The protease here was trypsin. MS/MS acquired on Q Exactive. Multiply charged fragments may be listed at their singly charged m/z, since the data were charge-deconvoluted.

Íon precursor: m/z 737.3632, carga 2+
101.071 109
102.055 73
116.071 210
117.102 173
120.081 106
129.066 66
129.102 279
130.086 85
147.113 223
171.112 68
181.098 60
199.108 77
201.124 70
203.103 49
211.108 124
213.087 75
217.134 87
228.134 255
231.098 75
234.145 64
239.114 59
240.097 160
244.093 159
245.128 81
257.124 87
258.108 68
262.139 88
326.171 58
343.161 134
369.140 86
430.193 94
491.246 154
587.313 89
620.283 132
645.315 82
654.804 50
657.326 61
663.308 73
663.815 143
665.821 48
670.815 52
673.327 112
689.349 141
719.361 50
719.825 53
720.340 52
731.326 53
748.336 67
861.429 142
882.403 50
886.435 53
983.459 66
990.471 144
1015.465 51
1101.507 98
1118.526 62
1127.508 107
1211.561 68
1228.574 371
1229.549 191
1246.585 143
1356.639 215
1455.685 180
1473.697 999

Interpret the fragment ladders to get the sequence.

The precursor has m/z 737.3632 and charge 2+, which gives a neutral mass of 1472.712 Da.

y series, read from the C-terminus, starting from water plus a proton (19.018):
y1 147.113: +128.095 = K
y2 262.139: +115.026 = D
y4 491.246: +229.107 = a gap consistent with Q + T
y5 620.283: +129.037 = E
y6 748.336: +128.053 = Q
y7 861.429: +113.093 = L/I
y8 990.471: +129.042 = E
y9 1118.526: +128.055 = Q
y10 1246.585: +128.059 = Q
Whole peptide (MH+) minus the last y ion: 227.13 = a gap consistent with A + R, or L/I + N, or Q + V

Sequence with mass gaps: (227.13 Da)QQELQE(229.107 Da)DK. Mass does not tell L from I, so L stands for either.

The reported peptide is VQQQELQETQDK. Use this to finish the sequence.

The gap of 227.13 is VQ, calculated 227.127.
The gap of 229.107 is TQ, calculated 229.106.
Its calculated mass is 1472.711 Da, and the precursor gives 1472.712.

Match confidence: 99%
What each peak is:
147.113 y1
262.139 y2
491.246 y4
620.283 y5
748.336 y6
861.429 y7
990.471 y8
1118.526 y9
1246.585 y10
228.134 b2
129.102 y1-H2O
130.086 y1-NH3
731.326 y6-NH3
1101.507 y9-NH3
1228.574 y10-H2O
1229.549 y10-NH3
1356.639 y11-H2O
211.108 b2-NH3
101.071 imm Q
102.055 imm E